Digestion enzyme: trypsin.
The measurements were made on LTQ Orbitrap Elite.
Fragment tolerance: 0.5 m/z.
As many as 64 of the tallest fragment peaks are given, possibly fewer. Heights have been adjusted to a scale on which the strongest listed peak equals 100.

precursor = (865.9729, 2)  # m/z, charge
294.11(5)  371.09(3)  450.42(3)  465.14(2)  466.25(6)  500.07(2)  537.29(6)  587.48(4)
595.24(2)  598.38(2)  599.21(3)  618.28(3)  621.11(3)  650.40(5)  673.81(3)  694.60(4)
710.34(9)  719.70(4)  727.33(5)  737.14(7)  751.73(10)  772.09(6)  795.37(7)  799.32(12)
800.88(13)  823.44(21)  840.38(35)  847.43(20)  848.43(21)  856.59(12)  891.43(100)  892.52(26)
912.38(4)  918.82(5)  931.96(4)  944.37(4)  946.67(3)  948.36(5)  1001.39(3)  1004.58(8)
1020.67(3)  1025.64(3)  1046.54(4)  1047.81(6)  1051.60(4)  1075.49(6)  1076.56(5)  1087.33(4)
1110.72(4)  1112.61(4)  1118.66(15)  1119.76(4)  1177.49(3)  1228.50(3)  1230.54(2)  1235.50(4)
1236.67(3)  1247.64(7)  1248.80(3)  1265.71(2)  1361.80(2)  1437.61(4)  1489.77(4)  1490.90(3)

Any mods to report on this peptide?
Yes, modified as follows: a heavy SILAC label on R16.

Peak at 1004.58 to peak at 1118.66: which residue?
Measured gap 114.08 versus residue mass 114.04: a match to asparagine (N).

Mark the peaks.
- y2+, 294.11
- y5+, 537.29
- y6+, 650.40
- y9+, 891.43
- y10+, 1004.58
- y11+, 1118.66
- y14+, 1489.77
- b3+, 371.09
- b6+, 727.33
- b7+, 840.38
- b12+, 1265.71
- b14+, 1437.61
- y12-NH3+, 1230.54
- b5-H2O+, 595.24
- b6-NH3+, 710.34
- b7-NH3+, 823.44
- b11-NH3+, 1177.49
- y15-H2O++ or y15-NH3++, 800.88
- y9+ iso1, 892.52
- y11+ iso1, 1119.76
- y14+ iso1, 1490.90

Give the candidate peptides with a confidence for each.
IQELENLPGSLAGDLR[+6.0201] 0.99

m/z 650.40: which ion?
The ion y6+ gives the peak at m/z 650.40; it corresponds to the last 6 residues (LAGDLR), charge 1+.

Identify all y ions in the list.
y2, y5, y6, y9, y10, y11 and y14.